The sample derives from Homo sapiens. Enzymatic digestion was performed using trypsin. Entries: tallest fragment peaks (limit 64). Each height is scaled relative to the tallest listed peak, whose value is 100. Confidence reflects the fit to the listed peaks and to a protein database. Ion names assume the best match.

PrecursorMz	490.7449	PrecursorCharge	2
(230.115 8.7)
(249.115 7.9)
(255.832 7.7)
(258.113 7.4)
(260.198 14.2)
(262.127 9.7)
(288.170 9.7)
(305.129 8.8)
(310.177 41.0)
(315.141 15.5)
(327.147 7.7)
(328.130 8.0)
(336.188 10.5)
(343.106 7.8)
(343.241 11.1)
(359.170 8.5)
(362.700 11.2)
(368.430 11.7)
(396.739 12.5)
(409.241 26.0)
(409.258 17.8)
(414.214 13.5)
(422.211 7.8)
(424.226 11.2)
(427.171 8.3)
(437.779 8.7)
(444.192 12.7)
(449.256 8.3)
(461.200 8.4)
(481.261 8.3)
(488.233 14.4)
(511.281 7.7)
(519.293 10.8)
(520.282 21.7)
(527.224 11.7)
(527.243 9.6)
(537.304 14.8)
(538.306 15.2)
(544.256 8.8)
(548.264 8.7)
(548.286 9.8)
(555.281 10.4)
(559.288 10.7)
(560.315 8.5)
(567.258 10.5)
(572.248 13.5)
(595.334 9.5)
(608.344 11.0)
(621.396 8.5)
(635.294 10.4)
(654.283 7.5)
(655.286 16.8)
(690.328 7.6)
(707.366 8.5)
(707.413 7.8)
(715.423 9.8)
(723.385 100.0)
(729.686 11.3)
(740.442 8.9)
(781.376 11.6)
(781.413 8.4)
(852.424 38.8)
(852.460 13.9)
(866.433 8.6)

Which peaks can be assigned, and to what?
310.177 [y2]; 409.241 [y3]; 537.304 [y4]; 723.385 [y5]; 852.424 [y6]; 258.113 [b2]; 444.192 [b3]; 572.248 [b4]; 519.293 [y4-H2O]; 520.282 [y4-NH3]; 654.283 [b5-NH3]; 230.115 [a2]; 544.256 [a4]; 414.214 [internal WQV]

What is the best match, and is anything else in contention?
[Carbamidomethyl]-AEWQVYK, highly likely, 90%